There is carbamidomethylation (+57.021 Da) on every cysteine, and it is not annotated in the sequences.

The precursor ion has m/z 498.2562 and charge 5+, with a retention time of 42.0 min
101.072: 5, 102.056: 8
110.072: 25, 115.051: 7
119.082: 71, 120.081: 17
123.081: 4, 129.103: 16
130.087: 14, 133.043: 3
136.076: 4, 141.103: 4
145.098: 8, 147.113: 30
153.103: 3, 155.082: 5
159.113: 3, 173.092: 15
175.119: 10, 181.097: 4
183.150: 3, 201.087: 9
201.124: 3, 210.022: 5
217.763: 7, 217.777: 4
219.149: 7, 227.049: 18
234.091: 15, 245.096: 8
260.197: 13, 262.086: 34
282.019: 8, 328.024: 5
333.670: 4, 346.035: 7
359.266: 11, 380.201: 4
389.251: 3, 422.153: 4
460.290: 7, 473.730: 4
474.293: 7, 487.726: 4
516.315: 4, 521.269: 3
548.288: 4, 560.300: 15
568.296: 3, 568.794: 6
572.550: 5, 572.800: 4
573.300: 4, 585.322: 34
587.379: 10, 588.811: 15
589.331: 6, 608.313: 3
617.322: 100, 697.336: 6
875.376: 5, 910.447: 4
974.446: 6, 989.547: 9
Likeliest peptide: AEPPK[GG]THVTHHPLSDHEATLR (prob. 0.90)
Modifications: a diglycine remnant of ubiquitin on K5
Molecular formula: C107H167N35O34
Matched intensity: 13%
Protein: HLA class I histocompatibility antigen, C alpha chain (HLA-C, P10321)
Organism: Homo sapiens
Measured neutral mass: 2486.245 Da
Order not shown by the fragments: A1-E2, P3-H11, L13-H16, T19-L20
Ion assignments: 102.056 = Imm-E, 110.072 = Imm-H, 173.092 = a_2, 175.119 = y_1, 201.087 = b_2, 380.201 = y_10³⁺, 389.251 = y_3, 460.290 = y_4, 521.269 = y_9²⁺, 589.331 = y_5, 910.447 = y_8-H2O

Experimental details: Sample: Homo sapiens. Sample conditions: strain: U2OS; material: cells; treatment: MG132 (proteasome inhibitor); dose: 10 µM; time: 4 h; medium: DMEM with 10% fetal bovine serum; extract: diGly (K-ε-GG) antibody enrichment; fraction: pool P2. The proteins were cleaved with trypsin. The mass spectrometer used was Q Exactive, with HCD as the fragmentation method.